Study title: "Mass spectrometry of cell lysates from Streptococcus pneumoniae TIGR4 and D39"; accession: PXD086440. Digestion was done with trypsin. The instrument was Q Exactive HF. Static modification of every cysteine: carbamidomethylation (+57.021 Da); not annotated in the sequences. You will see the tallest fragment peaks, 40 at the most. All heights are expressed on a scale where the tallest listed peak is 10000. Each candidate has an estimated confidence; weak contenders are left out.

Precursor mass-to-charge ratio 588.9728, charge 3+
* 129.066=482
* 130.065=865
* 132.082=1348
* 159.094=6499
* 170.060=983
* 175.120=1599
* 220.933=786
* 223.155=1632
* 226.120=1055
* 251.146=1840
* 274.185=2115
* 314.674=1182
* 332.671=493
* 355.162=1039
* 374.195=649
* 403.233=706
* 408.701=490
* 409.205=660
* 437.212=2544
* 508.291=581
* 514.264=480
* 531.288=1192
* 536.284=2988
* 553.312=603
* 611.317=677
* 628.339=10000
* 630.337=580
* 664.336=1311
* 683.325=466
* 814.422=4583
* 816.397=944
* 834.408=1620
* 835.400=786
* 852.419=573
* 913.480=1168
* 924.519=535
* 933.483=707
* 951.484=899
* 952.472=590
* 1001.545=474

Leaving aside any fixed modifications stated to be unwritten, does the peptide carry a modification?
None to report.

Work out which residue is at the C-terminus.
Arginine, R.

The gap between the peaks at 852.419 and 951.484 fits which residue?
Here the gap is 99.065, a match for valine (V) with its residue mass of 99.068.

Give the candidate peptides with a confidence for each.
HIGEVQTSVWPQEVR - very high, 99%

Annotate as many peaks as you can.
- 175.120: y1 +R
- 274.185: y2 +V
- 403.233: y3 +E
- 531.288: y4 +Q
- 628.339: y5 +P
- 314.674: y5++
- 814.422: y6 +W
- 913.480: y7 +V
- 251.146: b2 +HI
- 437.212: b4 +GE
- 536.284: b5 +V
- 664.336: b6 +Q
- 332.671: b6++
- 852.419: b8 +TS
- 951.484: b9 +V
- 514.264: y4-NH3
- 611.317: y5-NH3
- 374.195: b7-H2O++
- 834.408: b8-H2O
- 835.400: b8-NH3
- 933.483: b9-H2O
- 223.155: a2
- 226.120: PQ internal
- 355.162: PQE internal
- 159.094: imm(W)

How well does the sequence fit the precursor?
The theoretical m/z is 588.9724, which gives an error of +0.6 ppm.